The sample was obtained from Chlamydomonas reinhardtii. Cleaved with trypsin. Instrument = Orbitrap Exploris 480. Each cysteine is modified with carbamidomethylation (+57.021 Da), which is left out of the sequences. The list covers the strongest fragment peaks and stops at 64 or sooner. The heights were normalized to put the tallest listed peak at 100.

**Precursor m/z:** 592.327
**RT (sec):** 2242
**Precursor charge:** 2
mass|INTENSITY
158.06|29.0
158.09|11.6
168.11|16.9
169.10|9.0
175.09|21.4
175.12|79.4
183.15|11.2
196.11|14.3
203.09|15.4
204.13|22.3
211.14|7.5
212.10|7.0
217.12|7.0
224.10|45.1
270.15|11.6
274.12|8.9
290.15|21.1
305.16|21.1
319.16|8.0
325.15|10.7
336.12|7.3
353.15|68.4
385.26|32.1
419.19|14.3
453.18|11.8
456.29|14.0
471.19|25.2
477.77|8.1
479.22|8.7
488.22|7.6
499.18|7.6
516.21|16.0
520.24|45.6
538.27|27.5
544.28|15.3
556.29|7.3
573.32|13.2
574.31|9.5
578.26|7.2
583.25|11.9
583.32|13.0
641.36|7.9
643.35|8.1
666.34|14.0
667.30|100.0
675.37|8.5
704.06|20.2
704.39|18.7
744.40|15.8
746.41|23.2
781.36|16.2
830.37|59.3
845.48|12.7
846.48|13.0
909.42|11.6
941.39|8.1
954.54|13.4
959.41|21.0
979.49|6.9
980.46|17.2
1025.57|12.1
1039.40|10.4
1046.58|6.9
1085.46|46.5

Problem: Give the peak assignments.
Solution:
m/z 175.12: y1
m/z 744.40: y7
m/z 544.28: y5
m/z 954.54: y9
m/z 583.32: precursor-H2O^2
m/z 1025.57: y10
m/z 158.09: y1-NH3
m/z 477.77: y9^2
m/z 643.35: y6
m/z 212.10: b3-H2O

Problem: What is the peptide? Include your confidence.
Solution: ASAPLTVTGPNR
Probability: 0.99

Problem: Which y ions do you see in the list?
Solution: y1, y5, y6, y7, y9 and y10.

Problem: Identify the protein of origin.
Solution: Plastid lipid-associated protein/fibrillin conserved domain-containing protein (CHLRE_17g713800v5, A8JDD4), residues 160 to 171.